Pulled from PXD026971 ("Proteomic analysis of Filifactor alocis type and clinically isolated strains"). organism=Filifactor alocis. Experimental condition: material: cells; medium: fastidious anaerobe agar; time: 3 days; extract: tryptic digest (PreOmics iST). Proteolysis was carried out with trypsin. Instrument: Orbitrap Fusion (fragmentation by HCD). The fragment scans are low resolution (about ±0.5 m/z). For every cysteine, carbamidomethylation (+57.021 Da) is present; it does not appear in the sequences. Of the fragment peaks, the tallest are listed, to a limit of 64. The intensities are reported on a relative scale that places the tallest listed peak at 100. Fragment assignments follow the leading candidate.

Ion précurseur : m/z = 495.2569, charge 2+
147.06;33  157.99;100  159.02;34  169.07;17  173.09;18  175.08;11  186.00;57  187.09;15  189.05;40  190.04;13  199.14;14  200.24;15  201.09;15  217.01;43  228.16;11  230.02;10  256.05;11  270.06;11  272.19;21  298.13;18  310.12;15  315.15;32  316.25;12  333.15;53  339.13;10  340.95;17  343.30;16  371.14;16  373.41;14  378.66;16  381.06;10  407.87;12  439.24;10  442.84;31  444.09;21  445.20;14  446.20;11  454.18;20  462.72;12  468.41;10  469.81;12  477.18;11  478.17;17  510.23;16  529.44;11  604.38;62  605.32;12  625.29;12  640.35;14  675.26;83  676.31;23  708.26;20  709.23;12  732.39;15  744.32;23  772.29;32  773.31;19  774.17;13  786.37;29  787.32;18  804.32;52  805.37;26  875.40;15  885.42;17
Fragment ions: y1 at 147.06 | y2 at 333.15 | y3 at 446.20 | y5 at 604.38 | y6 at 675.26 | y7 at 804.32 | y8 at 875.40 | b2 at 186.00 | y7-H2O at 786.37 | b2-NH3 at 169.07 | b3-NH3 at 298.13 | a2 at 157.99 | b3 or y2-H2O at 315.15 | imm W at 159.02 | y5 13C at 605.32 | y6 13C at 676.31 | y7 13C at 805.37
Peptide call: NAEAGTIWK - 99%
Modified residues: none | Elemental formula: C44H68N12O14 | Calculated monoisotopic mass: 988.4978 Da | Matched intensity: 46% | Backbone bonds with an ion: 7 of 8 | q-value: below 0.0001 | Protein match: Fusobacterium membrane protein (HMPREF0389_01382, D6GTE4) | Precursor neutral mass: 988.499 Da | Order not fixed by the main ion series: G5-T6